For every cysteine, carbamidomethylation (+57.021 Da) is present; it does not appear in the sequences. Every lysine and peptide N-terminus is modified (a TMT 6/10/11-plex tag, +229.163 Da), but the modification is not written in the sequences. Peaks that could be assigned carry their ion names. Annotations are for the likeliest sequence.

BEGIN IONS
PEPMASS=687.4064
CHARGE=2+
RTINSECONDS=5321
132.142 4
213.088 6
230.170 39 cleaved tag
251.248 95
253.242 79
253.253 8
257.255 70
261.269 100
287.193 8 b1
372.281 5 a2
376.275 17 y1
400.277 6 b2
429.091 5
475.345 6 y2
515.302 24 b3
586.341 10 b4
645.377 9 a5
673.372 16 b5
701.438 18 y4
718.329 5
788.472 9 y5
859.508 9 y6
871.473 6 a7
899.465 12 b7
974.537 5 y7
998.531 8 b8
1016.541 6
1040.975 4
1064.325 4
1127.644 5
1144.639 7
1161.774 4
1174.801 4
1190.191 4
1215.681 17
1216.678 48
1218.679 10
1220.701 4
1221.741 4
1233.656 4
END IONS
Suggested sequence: GLDASPEVK
How sure: 0.99
PTMs: only the fixed ones; Formula: C55[13C]8H106N12[15N]2O19; Mass error: +1.1 ppm; Intensity explained: 29%; Bonds covered: 7 of 8; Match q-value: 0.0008; Order not shown by the fragments: P6-E7

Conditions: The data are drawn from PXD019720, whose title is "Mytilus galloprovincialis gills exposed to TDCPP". The analysed material came from Mytilus galloprovincialis. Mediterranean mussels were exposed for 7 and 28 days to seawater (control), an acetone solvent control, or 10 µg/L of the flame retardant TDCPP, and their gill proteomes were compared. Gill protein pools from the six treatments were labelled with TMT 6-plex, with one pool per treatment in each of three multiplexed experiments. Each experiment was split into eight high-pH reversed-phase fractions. The protease here was trypsin. Spectrometer: LTQ Orbitrap Elite.